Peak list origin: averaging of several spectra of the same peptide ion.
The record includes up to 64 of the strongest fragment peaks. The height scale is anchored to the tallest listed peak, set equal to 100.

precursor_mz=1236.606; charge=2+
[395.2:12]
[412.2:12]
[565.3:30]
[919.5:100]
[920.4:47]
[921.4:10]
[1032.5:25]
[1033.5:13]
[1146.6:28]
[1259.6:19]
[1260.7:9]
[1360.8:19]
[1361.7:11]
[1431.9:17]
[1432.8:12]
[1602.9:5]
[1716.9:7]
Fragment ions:
  565.3 y5+
  919.5 y8+
  1032.5 y9+
  1146.6 y10+
  1259.6 y11+
  1360.8 y12+
  1431.9 y13+
  920.4 y8+ M+1
  1033.5 y9+ M+1
  1260.7 y11+ M+1
  1361.7 y12+ M+1
  1432.8 y13+ M+1
Likeliest peptide: LASC[+57.0215]FLDSM[+15.9949]ATLNLPAWGYGLR, 90%
PTMs: carbamidomethylation on C4 and oxidation on M9 | Calculated mass: 2471.1977 Da | Share of listed intensity explained: 88% | Cleavages seen: 7 of 21 | Stretches of unproven order: L1-M9, P15-W17, G18-R22

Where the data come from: The material is from Zea mays. Method used for fragmentation: HCD. Low-resolution MS/MS; allow 0.5 m/z on fragment masses.